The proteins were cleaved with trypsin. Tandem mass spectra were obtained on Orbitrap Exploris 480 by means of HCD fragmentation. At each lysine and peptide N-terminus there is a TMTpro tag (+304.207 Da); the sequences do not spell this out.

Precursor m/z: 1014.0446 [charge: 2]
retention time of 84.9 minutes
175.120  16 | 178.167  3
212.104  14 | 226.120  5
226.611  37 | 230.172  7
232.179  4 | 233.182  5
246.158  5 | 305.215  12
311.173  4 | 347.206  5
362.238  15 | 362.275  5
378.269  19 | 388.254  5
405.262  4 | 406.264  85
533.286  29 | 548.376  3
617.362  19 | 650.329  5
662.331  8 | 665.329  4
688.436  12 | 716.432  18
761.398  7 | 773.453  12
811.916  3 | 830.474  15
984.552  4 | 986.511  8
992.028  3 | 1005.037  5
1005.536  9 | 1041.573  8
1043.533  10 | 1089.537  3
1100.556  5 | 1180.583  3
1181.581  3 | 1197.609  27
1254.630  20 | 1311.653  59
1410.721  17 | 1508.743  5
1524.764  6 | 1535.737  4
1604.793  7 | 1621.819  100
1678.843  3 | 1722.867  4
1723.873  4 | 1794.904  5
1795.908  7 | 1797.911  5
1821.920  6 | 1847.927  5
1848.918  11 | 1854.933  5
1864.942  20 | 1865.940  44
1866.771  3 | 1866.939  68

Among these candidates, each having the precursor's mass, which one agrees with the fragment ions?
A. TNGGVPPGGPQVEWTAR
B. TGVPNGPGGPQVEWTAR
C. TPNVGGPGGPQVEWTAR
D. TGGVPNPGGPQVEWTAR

Final answer: C, TPNVGGPGGPQVEWTAR. Count of matched b and y ions: 15 for A, 17 for B, 22 for C and 17 for D.

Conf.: high, 99%
Marked peaks: {"175.120": "y1", "246.158": "y2", "347.206": "y3", "533.286": "y4", "662.331": "y5", "761.398": "y6", "986.511": "y8", "1043.533": "y9", "1100.556": "y10", "1197.609": "y11", "1254.630": "y12", "1311.653": "y13", "1410.721": "y14", "1524.764": "y15", "1621.819": "y16", "406.264": "b1", "617.362": "b3", "716.432": "b4", "773.453": "b5", "830.474": "b6", "984.552": "b8", "1041.573": "b9", "1180.583": "y11-17", "1604.793": "y16-17", "378.269": "a1", "688.436": "a4", "1005.037": "precursor-18^2", "1005.536": "precursor-17^2", "212.104": "int(PN)", "226.120": "int(PQ)", "311.173": "int(PNV)", "305.215": "intact tag", "1181.581": "y11-17 13C"}